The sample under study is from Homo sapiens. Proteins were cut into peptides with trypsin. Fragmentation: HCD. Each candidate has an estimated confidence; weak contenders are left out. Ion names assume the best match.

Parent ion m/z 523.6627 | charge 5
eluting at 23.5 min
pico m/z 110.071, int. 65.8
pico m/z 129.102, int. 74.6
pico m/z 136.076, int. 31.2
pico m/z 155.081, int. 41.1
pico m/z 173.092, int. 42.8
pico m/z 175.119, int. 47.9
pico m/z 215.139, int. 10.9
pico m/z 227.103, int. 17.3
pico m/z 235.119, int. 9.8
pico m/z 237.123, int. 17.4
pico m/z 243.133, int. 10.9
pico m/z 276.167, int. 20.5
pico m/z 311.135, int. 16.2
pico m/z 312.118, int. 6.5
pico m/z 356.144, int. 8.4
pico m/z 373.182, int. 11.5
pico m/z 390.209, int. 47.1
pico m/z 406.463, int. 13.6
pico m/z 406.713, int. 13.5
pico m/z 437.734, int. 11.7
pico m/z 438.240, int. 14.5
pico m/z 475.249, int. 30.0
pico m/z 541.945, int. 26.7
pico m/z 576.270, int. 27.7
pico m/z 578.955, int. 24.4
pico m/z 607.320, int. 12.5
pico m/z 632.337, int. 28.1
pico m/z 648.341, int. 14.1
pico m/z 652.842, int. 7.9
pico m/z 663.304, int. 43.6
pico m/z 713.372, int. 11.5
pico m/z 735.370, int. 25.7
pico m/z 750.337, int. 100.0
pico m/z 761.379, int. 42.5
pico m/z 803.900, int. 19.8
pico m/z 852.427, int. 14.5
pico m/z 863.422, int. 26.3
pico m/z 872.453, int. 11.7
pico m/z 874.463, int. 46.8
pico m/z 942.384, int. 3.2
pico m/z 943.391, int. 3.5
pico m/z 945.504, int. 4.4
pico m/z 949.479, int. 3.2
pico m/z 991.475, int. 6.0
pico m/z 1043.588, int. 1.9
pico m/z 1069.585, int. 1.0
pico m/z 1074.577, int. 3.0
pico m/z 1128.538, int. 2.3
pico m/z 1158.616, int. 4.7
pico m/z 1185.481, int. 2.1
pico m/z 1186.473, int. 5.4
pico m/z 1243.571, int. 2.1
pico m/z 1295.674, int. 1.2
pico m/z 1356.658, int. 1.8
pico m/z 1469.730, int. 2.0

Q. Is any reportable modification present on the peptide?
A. None.

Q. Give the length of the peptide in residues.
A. It contains 23 residues.

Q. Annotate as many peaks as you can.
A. 750.337 [y7+] | 110.071 [Imm-H] | 175.119 [y1+] | 390.209 [y3+] | 663.304 [y6+] | 576.270 [y5+] | 541.945 [b14+++] | 863.422 [y8+] | 735.370 [y13++] | 276.167 [y2+] | 803.900 [y14++] | 227.103 [EP internal] | 311.135 [b3-H2O+] | 852.427 [y15++] | 713.372 [PHLIDH internal] | 373.182 [y3-NH3+] | 235.119 [PH internal] | 356.144 [EPE internal] | 312.118 [b3-NH3+] | 991.475 [y9+] | 1128.538 [y10+] | 1243.571 [y11+] | 1469.730 [y13+] | 1356.658 [y12+]

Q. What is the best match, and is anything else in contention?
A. QAEPEEKVPHLIDHQISSGENTR - 0.99

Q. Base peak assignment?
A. At m/z 750.337: y7+, corresponding to the last 7 residues (SSGENTR), charge 1+.

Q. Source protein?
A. SR-related and CTD-associated factor 8 (SCAF8, Q9UPN6), residues 763 to 785.

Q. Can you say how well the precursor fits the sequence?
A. The error is -0.5 ppm relative to the theoretical m/z of 523.6629.